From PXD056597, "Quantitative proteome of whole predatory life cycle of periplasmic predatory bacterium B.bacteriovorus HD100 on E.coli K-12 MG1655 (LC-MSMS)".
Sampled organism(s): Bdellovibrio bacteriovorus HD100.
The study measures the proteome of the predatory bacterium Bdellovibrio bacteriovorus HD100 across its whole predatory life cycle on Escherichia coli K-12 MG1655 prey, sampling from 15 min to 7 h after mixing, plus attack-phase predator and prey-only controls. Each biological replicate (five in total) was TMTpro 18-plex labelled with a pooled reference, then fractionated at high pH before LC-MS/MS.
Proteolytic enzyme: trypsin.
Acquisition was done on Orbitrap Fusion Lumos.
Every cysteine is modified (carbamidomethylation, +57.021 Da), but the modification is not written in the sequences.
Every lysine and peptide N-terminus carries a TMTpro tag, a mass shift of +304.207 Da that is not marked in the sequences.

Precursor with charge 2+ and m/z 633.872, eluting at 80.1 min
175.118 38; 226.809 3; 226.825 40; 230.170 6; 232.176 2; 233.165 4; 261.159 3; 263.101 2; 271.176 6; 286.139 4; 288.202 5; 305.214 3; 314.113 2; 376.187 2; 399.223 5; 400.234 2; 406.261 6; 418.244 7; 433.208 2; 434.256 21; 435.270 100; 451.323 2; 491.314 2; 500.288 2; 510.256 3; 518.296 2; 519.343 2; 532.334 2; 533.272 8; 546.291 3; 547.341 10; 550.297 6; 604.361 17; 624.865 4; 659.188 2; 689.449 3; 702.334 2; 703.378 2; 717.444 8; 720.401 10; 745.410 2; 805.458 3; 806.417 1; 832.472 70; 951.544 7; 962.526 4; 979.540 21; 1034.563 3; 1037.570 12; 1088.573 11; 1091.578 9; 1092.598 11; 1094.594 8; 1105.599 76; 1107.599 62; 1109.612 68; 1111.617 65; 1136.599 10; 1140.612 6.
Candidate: ELGLDFIR
Certainty: 99%
Runners-up: none found
Monoisotopic mass: 1265.7304 Da; Matched intensity: 47%; Cleavages seen: 7 of 7; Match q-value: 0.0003; Protein match: protein-secreting ATPase (Bd1596, Q6MMN0); Organism: Bdellovibrio bacteriovorus; Neutral mass: 1265.729 Da; Order not shown by the fragments: none
Fragment annotation:
175.118 → y1
288.202 → y2
435.270 → y3
550.297 → y4
720.401 → y6
434.256 → b1
547.341 → b2
604.361 → b3
717.444 → b4
832.472 → b5
979.540 → b6
271.176 → y2-NH3
418.244 → y3-NH3
533.272 → y4-NH3
703.378 → y6-NH3
406.261 → a1
519.343 → a2
689.449 → a4
951.544 → a6
624.865 → p-H2O^2
233.165 → int. FI-CO
261.159 → int. FI
263.101 → int. DF
286.139 → int. GLD
376.187 → int. LDF
399.223 → int. LGLD
433.208 → int. GLDF
305.214 → tag ion